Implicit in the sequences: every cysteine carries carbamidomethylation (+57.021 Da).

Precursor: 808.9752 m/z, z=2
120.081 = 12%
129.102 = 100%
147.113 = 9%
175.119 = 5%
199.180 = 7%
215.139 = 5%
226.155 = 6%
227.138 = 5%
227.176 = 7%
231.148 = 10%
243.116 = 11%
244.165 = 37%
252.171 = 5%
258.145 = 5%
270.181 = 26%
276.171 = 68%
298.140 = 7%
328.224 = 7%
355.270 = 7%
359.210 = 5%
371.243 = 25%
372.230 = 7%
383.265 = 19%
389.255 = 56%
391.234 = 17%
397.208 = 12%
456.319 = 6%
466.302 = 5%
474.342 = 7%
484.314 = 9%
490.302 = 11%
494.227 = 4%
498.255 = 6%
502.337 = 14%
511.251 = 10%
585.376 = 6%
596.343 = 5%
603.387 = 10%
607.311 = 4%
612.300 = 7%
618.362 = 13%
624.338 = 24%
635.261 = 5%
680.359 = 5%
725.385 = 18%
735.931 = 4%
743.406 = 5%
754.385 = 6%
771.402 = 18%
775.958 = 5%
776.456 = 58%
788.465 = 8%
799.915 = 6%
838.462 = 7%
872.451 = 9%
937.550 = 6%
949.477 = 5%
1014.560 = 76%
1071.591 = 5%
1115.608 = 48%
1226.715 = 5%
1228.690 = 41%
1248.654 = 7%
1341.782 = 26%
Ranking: {"FKIITPEAVNIFPK": 0.99}
Modifications: none
Formula: C79H125N17O19
Order not shown by the fragments: F1-K2, P6-E7, A8-V9, N10-I11
Explained peaks:
| m/z | ion |
|---|---|
| 120.08 | immonium F |
| 129.10 | y1-H2O |
| 147.11 | y1 |
| 199.18 | int. II-CO |
| 215.14 | int. IT |
| 226.16 | y2-H2O |
| 227.14 | y2-NH3 |
| 227.18 | int. II |
| 244.17 | y2 |
| 276.17 | b2 |
| 298.14 | int. PEA |
| 328.22 | int. IIT |
| 355.27 | int. KII |
| 371.24 | b3-H2O |
| 372.23 | b3-NH3 |
| 389.26 | b3 |
| 391.23 | y3 |
| 397.21 | int. PEAV |
| 456.32 | int. KIIT |
| 474.34 | a4 |
| 502.34 | b4 |
| 511.25 | int. PEAVN |
| 585.38 | b5-H2O |
| 603.39 | b5 |
| 618.36 | y5 |
| 624.34 | int. PEAVNI |
| 788.47 | y7 |
| 1014.56 | y9 |
| 1115.61 | y10 |
| 1226.72 | b11 |
| 1228.69 | y11 |
| 1341.78 | y12 |

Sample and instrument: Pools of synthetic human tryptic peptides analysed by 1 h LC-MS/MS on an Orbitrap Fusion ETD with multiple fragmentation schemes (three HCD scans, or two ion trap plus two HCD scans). Sample conditions: run type: standard. For these spectra the fragmentation method was HCD. Source: synthetic peptides.